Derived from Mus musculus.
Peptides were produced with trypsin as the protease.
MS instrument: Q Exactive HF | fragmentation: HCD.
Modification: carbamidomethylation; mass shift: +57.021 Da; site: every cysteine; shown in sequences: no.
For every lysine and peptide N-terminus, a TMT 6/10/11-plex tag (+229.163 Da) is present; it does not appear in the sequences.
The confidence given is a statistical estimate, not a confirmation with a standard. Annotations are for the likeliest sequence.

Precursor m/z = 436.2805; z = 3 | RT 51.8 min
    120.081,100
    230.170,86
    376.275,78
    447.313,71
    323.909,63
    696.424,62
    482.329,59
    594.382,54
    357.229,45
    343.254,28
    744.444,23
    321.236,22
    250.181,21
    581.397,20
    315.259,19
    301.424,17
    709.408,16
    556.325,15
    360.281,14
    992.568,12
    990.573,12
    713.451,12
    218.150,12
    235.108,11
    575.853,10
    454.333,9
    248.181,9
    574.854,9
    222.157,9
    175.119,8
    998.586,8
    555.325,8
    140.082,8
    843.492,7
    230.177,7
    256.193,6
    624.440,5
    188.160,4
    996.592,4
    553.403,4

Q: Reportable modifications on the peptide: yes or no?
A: Modifications to report: none.

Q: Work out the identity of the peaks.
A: 120.08 -> immonium F; 230.17 -> cleaved tag; 250.18 -> b2²⁺; 315.26 -> a1; 343.25 -> b1; 357.23 -> b4²⁺; 376.28 -> y1; 447.31 -> y2; 482.33 -> b2-NH3; 581.40 -> b3-NH3; 594.38 -> y3; 696.42 -> b4-NH3; 709.41 -> y4; 713.45 -> b4; 843.49 -> b5-NH3

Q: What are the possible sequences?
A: LRVDFAK
ID confidence: 0.99

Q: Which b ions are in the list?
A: b1, b2 and b4.